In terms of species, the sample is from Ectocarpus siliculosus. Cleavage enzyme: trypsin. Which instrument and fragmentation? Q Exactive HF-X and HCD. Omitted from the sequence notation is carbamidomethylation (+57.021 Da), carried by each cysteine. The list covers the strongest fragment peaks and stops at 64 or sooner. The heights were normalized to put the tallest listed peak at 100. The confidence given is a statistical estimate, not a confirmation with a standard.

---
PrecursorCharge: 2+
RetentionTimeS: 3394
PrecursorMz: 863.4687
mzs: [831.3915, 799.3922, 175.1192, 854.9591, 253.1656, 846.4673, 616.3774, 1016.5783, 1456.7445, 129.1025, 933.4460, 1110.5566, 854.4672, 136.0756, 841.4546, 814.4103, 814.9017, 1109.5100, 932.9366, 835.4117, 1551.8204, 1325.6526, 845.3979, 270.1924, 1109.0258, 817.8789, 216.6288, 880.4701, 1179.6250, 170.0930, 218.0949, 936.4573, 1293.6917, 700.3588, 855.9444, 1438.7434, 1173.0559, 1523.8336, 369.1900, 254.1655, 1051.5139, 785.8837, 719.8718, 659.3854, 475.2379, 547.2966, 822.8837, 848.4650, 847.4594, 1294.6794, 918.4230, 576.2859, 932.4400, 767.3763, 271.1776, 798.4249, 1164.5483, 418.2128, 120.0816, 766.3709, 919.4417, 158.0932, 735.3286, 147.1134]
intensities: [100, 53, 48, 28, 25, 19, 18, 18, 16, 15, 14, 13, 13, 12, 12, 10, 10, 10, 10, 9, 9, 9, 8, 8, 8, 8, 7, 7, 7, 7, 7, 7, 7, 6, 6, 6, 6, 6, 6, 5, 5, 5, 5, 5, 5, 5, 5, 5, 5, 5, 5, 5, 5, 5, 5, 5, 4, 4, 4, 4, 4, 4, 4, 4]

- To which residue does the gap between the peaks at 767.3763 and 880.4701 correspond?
  They sit 113.0938 apart, and that matches leucine or isoleucine (L/I) (residue mass 113.0841).

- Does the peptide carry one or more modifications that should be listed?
  No, none to report.

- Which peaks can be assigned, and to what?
    136.08 immonium Y
  158.09 y1-NH3
  175.12 y1
  253.17 b2-NH3
  270.19 b2
  271.18 y2-NH3
  547.30 b4
  616.38 y5
  719.87 b12 2+
  767.38 b6
  846.47 y7
  854.47 parent-H2O 2+
  854.96 parent-NH3 2+
  880.47 b7
  1016.58 y9
  1110.56 b9
  1179.63 y10
  1293.69 y11
  1325.65 b11
  1438.74 b12
  1456.74 y12
  1523.83 a13
  1551.82 b13

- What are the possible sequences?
  LRYNYGITESQLLR - confident, 99%

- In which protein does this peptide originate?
  Small ribosomal subunit protein uS4c (rps4, D1J700), residues 52 to 65.

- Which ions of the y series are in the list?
  y1, y5, y7, y9, y10, y11 and y12.

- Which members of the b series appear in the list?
  b2, b4, b6, b7, b9, b11, b12 and b13.